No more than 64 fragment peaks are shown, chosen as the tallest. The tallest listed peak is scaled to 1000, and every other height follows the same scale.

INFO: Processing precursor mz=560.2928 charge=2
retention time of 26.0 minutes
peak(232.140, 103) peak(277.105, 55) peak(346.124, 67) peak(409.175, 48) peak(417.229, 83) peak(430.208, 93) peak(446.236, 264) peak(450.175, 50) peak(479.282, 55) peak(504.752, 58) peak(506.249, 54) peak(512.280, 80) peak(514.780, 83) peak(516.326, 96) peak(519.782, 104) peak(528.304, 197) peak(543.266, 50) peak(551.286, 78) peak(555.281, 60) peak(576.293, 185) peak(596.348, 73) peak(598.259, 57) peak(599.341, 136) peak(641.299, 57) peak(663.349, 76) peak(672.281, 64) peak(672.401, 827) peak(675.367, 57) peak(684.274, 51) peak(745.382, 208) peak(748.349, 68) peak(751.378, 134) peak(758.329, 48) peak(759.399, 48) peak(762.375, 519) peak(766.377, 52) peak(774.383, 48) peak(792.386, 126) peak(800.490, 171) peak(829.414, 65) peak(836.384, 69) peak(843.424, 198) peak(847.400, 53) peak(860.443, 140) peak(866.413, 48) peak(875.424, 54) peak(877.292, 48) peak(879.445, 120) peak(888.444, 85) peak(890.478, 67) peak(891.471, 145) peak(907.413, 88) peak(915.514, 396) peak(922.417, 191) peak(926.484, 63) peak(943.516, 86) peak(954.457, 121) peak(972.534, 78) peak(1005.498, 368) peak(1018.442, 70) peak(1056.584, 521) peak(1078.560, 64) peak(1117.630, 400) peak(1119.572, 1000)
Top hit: GM(ox)DKLIVDGR - high, 99%
Formula: C46H82N14O16S
Calculated monoisotopic mass: 1118.5754 Da
Precursor mass error: -3.9 ppm
Bonds covered: 5 of 9
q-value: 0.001
Source protein: T-complex protein 1 subunit eta (CCT7, Q99832)
Species: Homo sapiens
Order taken from the database: G1-M2, V7-D8, G9-R10
Assignments: 1119.572: p+ | 672.401: y6+ | 915.514: y8+ | 446.236: y4+ | 800.490: y7+ | 232.140: y2+ | 888.444: b8+ | 551.286: p-H2O++ | 543.266: b5-H2O+

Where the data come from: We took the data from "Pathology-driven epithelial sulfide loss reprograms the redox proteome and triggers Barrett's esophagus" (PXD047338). The specimen is from Homo sapiens. The study examines protein persulfidation and total proteome changes in esophageal epithelium across healthy squamous, reflux-exposed (GERD) and metaplastic (Barrett's esophagus) tissue from patients. Experimental models altering hydrogen sulfide levels are also used. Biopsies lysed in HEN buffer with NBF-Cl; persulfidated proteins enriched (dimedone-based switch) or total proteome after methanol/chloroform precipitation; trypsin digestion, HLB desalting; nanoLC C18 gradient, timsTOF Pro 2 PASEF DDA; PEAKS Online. Experimental condition: material: esophageal biopsy. Enzyme: trypsin. Measurements were performed with timsTOF Pro 2 as the instrument.